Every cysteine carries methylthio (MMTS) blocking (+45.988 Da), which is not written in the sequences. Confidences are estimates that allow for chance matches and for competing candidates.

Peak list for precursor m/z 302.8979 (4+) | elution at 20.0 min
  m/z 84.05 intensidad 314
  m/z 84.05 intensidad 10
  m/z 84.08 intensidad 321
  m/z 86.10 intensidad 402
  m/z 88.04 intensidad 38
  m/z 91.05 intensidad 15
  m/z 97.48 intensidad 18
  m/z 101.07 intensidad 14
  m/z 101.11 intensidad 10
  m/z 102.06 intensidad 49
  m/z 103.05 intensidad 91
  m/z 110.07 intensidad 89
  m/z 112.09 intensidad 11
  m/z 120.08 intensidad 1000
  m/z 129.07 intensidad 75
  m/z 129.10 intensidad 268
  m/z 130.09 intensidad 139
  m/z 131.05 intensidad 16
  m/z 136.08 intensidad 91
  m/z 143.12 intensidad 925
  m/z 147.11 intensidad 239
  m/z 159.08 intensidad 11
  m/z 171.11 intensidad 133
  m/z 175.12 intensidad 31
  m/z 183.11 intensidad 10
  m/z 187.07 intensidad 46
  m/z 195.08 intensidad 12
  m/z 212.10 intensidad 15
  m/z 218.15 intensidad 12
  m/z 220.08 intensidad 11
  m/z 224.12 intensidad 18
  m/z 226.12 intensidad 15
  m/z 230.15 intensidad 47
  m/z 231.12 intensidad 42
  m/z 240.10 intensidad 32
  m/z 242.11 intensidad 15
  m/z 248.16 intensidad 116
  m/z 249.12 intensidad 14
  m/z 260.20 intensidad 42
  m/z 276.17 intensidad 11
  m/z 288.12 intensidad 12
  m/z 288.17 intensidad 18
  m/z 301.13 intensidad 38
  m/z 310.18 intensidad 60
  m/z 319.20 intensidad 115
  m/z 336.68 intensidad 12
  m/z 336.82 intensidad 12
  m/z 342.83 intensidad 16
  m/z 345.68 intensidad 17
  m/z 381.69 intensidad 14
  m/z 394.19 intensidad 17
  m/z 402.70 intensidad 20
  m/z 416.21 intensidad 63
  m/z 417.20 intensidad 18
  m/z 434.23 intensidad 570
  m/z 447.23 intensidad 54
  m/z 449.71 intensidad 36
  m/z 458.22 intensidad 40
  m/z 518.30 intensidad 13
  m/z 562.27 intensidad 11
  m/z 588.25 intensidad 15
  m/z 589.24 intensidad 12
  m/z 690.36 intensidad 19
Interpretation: FEQNDKHYK - very strong, 99%
Monoisotopic mass: 1207.5622 Da | Precursor mass error: +0.3 ppm | Intensity explained: 48% | Residues the ladder does not order: F1-Q3
Assigned peaks:
84.05  imm. E-H2O
84.08  imm. K-NH3
88.04  imm. D
101.07  imm. Q
101.11  imm. K
102.06  imm. E
110.07  imm. H
120.08  imm. F
129.10  y1-H2O
130.09  y1-NH3
136.08  imm. Y
147.11  y1
224.12  y3(2+)
249.12  a2
288.17  y4(2+)
310.18  y2
336.68  y5-H2O(2+)
345.68  y5(2+)
394.19  y6-NH3(2+)
402.70  y6(2+)
447.23  y3
458.22  y7-NH3(2+)
690.36  y5

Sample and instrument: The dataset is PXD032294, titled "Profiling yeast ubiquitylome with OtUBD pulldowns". The sample is from Saccharomyces cerevisiae. Experimental condition: material: whole cell lysate, affinity pulldown eluate; medium: YPD; time: mid-exponential phase. Digest: trypsin. Acquired on Q Exactive.